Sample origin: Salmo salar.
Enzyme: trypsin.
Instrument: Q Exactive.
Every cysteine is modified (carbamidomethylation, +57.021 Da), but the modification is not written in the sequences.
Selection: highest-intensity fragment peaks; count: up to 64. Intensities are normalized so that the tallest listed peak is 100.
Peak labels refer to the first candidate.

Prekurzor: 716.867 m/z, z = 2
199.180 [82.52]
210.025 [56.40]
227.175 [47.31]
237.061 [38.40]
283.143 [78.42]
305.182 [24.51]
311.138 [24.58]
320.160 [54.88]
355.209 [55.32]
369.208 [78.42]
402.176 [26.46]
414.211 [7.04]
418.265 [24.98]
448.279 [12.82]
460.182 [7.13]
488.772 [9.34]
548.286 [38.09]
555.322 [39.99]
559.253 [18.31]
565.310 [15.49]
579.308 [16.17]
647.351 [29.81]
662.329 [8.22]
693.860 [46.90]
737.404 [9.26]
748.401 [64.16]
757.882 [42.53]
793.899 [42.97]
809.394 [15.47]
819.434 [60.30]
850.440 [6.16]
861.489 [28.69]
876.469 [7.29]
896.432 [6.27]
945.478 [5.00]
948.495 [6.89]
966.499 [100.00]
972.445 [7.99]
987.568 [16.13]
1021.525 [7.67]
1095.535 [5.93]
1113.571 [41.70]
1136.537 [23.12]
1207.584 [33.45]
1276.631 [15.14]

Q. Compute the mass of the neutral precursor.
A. 1431.719 Da, found by subtracting 1.00728 from the m/z and multiplying the difference by 2.

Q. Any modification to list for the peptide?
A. Negative.

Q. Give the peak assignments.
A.
305.182 y3
320.160 b3
402.176 int TYH
414.211 int YHL
418.265 y4
548.286 y9-H2O++
555.322 y5
559.253 int YFFT
819.434 y7
948.495 y8-H2O
966.499 y8
1113.571 y9
1276.631 y10

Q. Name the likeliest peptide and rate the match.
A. GVYFFTYHLSAK
Probability: 99%
Probable co-eluting peptide: LLADCITVCVAAK (2+), giving b2 227.175, y6 647.351, y7 748.401, y8 861.489, y10 1136.537, y11 1207.584